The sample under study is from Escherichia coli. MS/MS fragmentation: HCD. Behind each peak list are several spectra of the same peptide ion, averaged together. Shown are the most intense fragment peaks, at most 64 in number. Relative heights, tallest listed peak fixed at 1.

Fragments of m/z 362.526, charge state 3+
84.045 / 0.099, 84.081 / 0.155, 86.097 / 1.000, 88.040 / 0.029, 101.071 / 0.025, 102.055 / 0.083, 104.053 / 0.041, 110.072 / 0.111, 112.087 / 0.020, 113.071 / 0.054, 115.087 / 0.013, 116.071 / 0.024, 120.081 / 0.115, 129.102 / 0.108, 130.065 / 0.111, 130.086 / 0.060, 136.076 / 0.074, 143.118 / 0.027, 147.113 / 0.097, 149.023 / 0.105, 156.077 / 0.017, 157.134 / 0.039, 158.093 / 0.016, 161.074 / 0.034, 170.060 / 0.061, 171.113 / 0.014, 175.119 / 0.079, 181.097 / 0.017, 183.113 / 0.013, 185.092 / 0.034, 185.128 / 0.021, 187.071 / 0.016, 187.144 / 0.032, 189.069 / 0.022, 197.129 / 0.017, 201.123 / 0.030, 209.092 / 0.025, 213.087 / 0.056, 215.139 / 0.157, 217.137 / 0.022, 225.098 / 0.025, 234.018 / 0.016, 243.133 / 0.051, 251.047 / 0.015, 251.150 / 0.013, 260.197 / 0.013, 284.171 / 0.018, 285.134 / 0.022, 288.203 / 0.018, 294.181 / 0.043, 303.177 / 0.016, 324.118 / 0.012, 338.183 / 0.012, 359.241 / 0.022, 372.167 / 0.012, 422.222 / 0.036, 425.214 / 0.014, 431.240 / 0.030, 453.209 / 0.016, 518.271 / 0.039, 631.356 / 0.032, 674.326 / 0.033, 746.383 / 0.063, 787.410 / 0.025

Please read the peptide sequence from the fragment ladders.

In neutral form, the 3+ precursor at m/z 362.526 has a mass of 1084.556 Da.

y series read C-terminus first; origin at water plus a proton (19.018):
y1 147.113: +128.095 = K
y2 294.181: +147.068 = F
y3 431.240: +137.059 = H
y4 518.271: +87.031 = S
y5 631.356: +113.085 = L/I
y6 746.383: +115.027 = D
Last y ion to MH+: 339.18 = a stretch that the mass alone does not identify

Partial sequence: <gap 339.18>DLSHFK. Any L could be I.

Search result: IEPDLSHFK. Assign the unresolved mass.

IEP accounts for the 339.18 gap (calc. 339.179).
Its calculated mass is 1084.555 Da, and the precursor gives 1084.556.

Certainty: almost certain
Fragment assignments: 84.045 [imm. E-H2O] | 84.081 [imm. K-NH3] | 86.097 [imm. L/I] | 88.040 [imm. D] | 102.055 [imm. E] | 110.072 [imm. H] | 120.081 [imm. F] | 129.102 [y1-H2O] | 130.086 [y1-NH3] | 147.113 [y1] | 183.113 [internal LS-H2O] | 185.092 [internal PD-CO] | 201.123 [internal LS] | 213.087 [internal PD] | 215.139 [a2] | 225.098 [internal SH] | 243.133 [b2] | 285.134 [internal HF] | 294.181 [y2] | 338.183 [internal LSH] | 372.167 [internal SHF] | 422.222 [y7++] | 431.240 [y3] | 453.209 [internal DLSH] | 518.271 [y4] | 631.356 [y5] | 746.383 [y6]